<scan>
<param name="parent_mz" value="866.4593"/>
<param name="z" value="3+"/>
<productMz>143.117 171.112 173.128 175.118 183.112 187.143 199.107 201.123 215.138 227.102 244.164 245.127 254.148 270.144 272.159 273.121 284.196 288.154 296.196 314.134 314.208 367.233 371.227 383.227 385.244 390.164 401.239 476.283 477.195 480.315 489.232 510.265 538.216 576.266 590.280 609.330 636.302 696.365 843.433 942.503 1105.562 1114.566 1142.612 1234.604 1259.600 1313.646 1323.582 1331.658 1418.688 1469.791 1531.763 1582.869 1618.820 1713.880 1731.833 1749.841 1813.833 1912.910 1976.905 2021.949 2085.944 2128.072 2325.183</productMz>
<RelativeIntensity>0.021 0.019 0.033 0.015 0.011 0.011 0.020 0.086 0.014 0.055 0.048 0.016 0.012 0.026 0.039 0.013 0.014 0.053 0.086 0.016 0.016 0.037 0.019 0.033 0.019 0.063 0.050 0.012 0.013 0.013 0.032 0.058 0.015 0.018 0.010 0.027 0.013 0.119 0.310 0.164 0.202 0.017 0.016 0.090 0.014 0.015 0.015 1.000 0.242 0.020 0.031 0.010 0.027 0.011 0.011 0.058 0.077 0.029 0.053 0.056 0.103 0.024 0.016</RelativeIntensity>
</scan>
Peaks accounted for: 175.118 y1, 1142.612 y10, 1469.791 y13, 1582.869 y14, 2128.072 y19, 272.159 b2, 371.227 b3, 1105.562 y20-NH3++, 254.148 b2-H2O, 244.164 a2
Assignment: (+57.02)-TLVVC(+57.02)EGQALLDVTHSELTVTVR, 0.35 or anything else, 0.65
Neutral mass: 2596.356 Da

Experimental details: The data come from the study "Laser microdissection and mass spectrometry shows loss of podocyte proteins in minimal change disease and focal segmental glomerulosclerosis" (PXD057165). Source species: Homo sapiens. Sample conditions: material: kidney glomeruli (laser-microdissected, FFPE biopsy); clinical group: control (time zero kidney transplant). The digestion used trypsin. Tandem mass spectra were obtained on Q Exactive.